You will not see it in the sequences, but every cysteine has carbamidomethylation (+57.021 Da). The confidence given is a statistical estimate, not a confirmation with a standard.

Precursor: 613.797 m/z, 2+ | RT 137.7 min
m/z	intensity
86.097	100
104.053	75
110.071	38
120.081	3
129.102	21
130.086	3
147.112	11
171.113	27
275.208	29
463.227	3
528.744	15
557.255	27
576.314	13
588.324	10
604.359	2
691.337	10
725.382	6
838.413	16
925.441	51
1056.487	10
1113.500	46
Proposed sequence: IGMSFDWDKK
Confidence: 0.99
Other candidates: none close
Mods: none
Calculated monoisotopic mass: 1225.5801 Da
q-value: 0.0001
Protein match: Lipid A deacylase (pagL-II, Q88I47)
Protein positions: 43-52
Organism: Pseudomonas putida
Assignments:
mz,ion
86.097,imm(L/I)
104.053,imm(M)
120.081,imm(F)
129.102,y1-H2O
130.086,y1-NH3
147.112,y1
171.113,b2
275.208,y2
463.227,y7²⁺
528.744,y8²⁺
557.255,y9²⁺
576.314,y4
691.337,y5
838.413,y6
925.441,y7
1056.487,y8
1113.500,y9

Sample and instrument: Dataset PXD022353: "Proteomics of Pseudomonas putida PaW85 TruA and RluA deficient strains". Sample source (organism): Pseudomonas putida KT2440. Recorded for this sample: strain: PaW85 (KT2440 isogenic); material: whole cells; genotype: truA deletion; medium: M9 glucose + casamino acids; time: mid-log phase. Peptides were generated by digestion with trypsin. The instrument in this experiment was LTQ Orbitrap XL.